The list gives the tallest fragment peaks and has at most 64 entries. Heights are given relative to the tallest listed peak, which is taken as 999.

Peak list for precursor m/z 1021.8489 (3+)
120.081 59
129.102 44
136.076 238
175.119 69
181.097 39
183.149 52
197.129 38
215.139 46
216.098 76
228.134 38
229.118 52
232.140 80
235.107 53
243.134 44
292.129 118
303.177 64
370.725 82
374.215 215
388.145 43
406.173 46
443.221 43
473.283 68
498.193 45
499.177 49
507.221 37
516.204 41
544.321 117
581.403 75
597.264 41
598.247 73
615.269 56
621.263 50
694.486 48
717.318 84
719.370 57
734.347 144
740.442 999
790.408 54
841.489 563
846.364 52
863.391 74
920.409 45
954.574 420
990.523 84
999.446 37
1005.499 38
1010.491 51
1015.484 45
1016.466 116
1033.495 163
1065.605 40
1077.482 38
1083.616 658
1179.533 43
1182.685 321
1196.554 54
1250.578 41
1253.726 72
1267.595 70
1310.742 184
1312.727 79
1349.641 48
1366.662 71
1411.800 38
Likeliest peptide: YQNTNIEGIYAVGDNTGAVELTPVAVAAGR
Assignment confidence: secure, 99%
Modified residues: none
Error: -2.0 ppm
Matched peaks: 136.076 = Imm-Y, 175.119 = y1+, 197.129 = PV internal, 215.139 = LT internal, 216.098 = NT internal, 228.134 = NI internal, 229.118 = VE internal, 232.140 = y2+, 235.107 = YA internal, 243.134 = IE internal, 292.129 = b2+, 303.177 = y3+, 370.725 = y8++, 374.215 = y4+, 388.145 = GDNT internal, 406.173 = b3+, 443.221 = NTNI internal, 473.283 = y5+, 507.221 = b4+, 544.321 = y6+, 621.263 = b5+, 717.318 = b6-NH3+, 734.347 = b6+, 740.442 = y8+, 841.489 = y9+, 846.364 = b7-NH3+, 863.391 = b7+, 920.409 = b8+, 954.574 = y10+, 1005.499 = a9+, 1015.484 = b9-H2O+, 1016.466 = b9-NH3+, 1033.495 = b9+, 1065.605 = y11-H2O+, 1083.616 = y11+, 1179.533 = b10-NH3+, 1182.685 = y12+, 1196.554 = b10+, 1250.578 = b11-NH3+, 1253.726 = y13+, 1267.595 = b11+, 1310.742 = y14+, 1349.641 = b12-NH3+, 1366.662 = b12+, 1411.800 = y15+

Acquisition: Peptides were produced with trypsin as the protease. Precursors were fragmented using HCD; instrument: Orbitrap Exploris 480.